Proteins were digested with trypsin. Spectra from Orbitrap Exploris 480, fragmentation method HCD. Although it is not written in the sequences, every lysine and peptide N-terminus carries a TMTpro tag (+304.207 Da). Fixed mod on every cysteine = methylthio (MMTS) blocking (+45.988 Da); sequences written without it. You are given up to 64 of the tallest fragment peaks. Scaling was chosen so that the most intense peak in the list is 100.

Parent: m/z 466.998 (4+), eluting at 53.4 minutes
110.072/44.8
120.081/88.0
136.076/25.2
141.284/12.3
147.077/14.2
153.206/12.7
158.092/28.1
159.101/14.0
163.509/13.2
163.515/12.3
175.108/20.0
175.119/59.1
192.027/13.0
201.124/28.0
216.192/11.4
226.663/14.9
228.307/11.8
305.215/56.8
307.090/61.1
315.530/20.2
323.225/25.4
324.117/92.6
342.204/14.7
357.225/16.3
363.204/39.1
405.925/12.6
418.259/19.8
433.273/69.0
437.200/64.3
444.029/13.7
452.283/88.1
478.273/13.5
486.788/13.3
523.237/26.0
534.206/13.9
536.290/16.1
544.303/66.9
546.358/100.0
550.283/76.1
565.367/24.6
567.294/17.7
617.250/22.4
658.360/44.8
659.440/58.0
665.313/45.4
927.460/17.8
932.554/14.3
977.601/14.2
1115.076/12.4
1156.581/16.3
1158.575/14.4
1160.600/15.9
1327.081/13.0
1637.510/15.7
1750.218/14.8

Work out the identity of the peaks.
110.072 → imm. H
120.081 → imm. F
158.092 → y(1)-NH3
175.119 → y(1)
305.215 → tag ion
307.090 → y(2)-NH3
324.117 → y(2)
342.204 → int. LDL
363.204 → b(6)³⁺
418.259 → b(4)²⁺
437.200 → y(3)
452.283 → b(1)
478.273 → b(5)-NH3²⁺
486.788 → b(5)²⁺
523.237 → int. NRHD
544.303 → b(6)²⁺
550.283 → y(4)
565.367 → b(2)
658.360 → b(8)²⁺
665.313 → y(5)

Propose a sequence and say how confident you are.
FLNRHDLDLICR
Certainty: 99%

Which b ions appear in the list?
b1, b2, b4, b5, b6 and b8.

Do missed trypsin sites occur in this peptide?
1, C-terminal to R4.

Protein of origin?
Serine/threonine-protein phosphatase PP1-beta catalytic subunit (PPP1CB, P62140), residues 234 to 245.